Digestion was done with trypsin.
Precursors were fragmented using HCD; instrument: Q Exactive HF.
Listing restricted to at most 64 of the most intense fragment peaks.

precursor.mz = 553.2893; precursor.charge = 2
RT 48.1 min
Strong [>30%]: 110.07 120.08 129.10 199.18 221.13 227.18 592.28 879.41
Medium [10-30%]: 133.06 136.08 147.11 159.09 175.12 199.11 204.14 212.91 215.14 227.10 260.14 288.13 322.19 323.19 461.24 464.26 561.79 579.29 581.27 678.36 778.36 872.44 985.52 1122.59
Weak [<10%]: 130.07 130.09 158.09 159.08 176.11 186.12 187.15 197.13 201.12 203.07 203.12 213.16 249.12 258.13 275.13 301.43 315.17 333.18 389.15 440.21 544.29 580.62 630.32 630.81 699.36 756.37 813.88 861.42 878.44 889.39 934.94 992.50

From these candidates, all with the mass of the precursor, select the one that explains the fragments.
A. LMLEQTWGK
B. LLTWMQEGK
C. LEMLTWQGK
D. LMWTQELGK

B, peptide LLTWMQEGK.

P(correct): 99%
Ions assigned:
ion	m/z
a2	199.18
y7	879.41
b2	227.18
y5	592.28
y1-H2O	129.10
y6	778.36
y2	204.14
immonium W	159.09
y1	147.11
y4	461.24
y3	333.18
y1-NH3	130.09
y8	992.50
b6-NH3	756.37
y3-H2O	315.17
y2-H2O	186.12
prec-H2O++	544.29
y7++	440.21
int. MQE	389.15
Probably mixed in: TFPELDDHHHLGHVDAAFR [z=4] - y1 175.12, b2 249.12, y2 322.19, y4 464.26, y5 579.29, y6 678.36, y8 872.44, y9 985.52, y10 1122.59